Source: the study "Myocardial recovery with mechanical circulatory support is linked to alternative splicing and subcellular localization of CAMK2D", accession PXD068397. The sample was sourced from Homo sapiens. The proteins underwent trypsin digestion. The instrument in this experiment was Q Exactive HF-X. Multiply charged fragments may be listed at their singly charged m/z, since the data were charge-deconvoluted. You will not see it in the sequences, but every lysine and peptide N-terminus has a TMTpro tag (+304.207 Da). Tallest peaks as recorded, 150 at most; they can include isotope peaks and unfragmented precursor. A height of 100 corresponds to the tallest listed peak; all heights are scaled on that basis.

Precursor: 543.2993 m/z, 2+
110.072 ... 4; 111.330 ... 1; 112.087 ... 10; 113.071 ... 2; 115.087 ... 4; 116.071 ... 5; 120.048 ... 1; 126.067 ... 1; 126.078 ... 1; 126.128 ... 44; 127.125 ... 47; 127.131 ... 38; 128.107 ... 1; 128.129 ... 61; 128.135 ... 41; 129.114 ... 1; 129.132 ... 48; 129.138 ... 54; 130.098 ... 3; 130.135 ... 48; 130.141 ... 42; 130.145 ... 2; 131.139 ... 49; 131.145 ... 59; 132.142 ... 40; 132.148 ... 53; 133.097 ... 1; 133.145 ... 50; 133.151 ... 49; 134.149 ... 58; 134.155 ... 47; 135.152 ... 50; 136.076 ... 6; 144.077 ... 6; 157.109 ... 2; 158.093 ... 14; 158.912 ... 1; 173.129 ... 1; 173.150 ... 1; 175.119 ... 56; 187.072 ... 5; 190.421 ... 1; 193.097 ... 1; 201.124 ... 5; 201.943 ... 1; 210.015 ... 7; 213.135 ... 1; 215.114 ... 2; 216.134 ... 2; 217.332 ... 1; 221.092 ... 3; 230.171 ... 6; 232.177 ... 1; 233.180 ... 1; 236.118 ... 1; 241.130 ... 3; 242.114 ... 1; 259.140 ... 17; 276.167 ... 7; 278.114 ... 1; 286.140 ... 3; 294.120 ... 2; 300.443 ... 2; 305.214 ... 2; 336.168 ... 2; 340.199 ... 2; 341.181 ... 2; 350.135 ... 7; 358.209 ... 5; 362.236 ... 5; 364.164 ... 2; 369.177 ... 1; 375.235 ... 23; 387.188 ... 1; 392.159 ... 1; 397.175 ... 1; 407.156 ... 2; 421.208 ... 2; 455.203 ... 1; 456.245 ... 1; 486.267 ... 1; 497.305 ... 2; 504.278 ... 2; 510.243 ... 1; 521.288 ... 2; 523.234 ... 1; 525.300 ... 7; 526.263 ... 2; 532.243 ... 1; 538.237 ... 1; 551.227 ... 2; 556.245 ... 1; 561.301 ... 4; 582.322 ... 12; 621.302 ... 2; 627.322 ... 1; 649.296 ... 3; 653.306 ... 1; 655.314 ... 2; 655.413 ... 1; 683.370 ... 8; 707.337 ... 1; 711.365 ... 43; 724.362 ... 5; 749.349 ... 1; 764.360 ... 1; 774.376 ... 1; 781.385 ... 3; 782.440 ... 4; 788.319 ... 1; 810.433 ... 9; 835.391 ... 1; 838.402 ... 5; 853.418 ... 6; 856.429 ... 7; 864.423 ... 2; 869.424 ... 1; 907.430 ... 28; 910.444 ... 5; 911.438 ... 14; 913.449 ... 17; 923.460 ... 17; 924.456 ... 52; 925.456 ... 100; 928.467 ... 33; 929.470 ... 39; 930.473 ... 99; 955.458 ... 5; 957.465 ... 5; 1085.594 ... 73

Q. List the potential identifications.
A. GYGEVTR
P(correct): 0.98

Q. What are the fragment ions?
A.
ion	m/z
prec+	1085.594
reporter ion	128.129
reporter ion	131.145
reporter ion	134.149
y1+	175.119
reporter ion	129.138
reporter ion	132.148
reporter ion	135.152
reporter ion	133.145
reporter ion	131.139
reporter ion	133.151
reporter ion	130.135
reporter ion	129.132
reporter ion	127.125
reporter ion	134.155
reporter ion	126.128
b4+	711.365
reporter ion	130.141
reporter ion	128.135
reporter ion	132.142
reporter ion	127.131
y3+	375.235
y2-NH3+	259.140
y1-NH3+	158.093
b3+	582.322
immonium R-NH3	112.087
b5+	810.433
a4+	683.370
internal-YGE	350.135
b2+	525.300
y2+	276.167
immonium Y	136.076
b1+	362.236
y3-NH3+	358.209
y6+	724.362
y5+	561.301
a5+	782.440
internal-GEV	286.140
y1-H2O+	157.109
a2+	497.305
reporter ion	130.145
whole tag	305.214
y4+	504.278
internal-GEVT	387.188
y4-H2O+	486.267
immonium R	129.114
y6-NH3+	707.337

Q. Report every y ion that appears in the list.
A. y1, y2, y3, y4, y5 and y6.